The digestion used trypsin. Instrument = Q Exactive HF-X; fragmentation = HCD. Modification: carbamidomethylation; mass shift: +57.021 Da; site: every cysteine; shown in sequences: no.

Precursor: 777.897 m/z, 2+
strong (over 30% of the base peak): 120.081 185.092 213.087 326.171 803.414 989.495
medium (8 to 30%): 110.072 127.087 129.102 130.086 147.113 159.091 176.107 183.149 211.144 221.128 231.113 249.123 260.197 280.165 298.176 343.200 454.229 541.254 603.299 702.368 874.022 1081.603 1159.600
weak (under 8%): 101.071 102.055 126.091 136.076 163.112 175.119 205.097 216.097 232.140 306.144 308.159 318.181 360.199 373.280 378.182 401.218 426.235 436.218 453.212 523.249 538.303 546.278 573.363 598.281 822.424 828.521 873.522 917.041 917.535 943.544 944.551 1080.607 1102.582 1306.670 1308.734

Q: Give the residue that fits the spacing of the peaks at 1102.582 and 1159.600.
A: The gap is 57.018, which matches glycine (G), residue mass 57.021.

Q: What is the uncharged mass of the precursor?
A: 1553.779 Da, the result of (m/z minus 1.00728) times 2.

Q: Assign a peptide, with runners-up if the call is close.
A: FTFGLWTVGWQGR 99%

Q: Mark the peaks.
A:
* 175.119 = y1
* 232.140 = y2
* 360.199 = y3
* 546.278 = y4
* 603.299 = y5
* 702.368 = y6
* 803.414 = y7
* 989.495 = y8
* 1102.582 = y9
* 1159.600 = y10
* 1306.670 = y11
* 249.123 = b2
* 453.212 = b4
* 231.113 = b2-H2O
* 378.182 = b3-H2O
* 221.128 = a2
* 306.144 = internal TFG
* 318.181 = internal FGL
* 401.218 = internal LWT
* 101.071 = imm. Q
* 120.081 = imm. F
* 159.091 = imm. W

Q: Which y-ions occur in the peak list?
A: y1, y2, y3, y4, y5, y6, y7, y8, y9, y10 and y11.